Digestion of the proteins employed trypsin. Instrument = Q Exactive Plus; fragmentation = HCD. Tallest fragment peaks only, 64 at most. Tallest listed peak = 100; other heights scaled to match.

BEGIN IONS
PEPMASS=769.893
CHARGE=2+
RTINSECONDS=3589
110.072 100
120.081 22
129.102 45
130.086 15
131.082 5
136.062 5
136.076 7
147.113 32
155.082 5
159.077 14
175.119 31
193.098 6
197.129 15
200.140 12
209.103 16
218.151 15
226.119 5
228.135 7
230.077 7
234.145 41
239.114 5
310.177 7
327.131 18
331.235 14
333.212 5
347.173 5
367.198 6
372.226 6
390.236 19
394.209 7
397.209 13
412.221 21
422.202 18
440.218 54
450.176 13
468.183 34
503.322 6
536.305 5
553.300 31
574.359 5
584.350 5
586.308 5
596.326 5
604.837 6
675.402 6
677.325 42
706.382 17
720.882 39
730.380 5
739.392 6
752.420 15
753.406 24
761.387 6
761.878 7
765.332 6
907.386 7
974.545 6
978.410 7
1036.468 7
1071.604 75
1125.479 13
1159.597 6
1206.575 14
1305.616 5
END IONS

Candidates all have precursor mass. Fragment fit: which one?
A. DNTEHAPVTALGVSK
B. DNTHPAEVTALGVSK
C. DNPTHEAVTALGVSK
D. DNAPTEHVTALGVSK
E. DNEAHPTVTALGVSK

DNTHPAEVTALGVSK, candidate B. Matched b and y fragment ions: 11 for A, 15 for B, 12 for C, 10 for D and 10 for E.

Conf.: 99%
Ion assignments: 147.113 y1, 234.145 y2, 333.212 y3, 390.236 y4, 503.322 y5, 574.359 y6, 675.402 y7, 974.545 y10, 1071.604 y11, 536.305 y11 2+, 604.837 y12 2+, 230.077 b2, 468.183 b4, 1036.468 b10, 1206.575 b12, 129.102 y1-H2O, 130.086 y1-NH3, 372.226 y4-H2O, 596.326 y12-NH3 2+, 450.176 b4-H2O, 761.387 precursor-NH3 2+, 239.114 internal TH, 397.209 internal PAEV, 110.072 imm(H)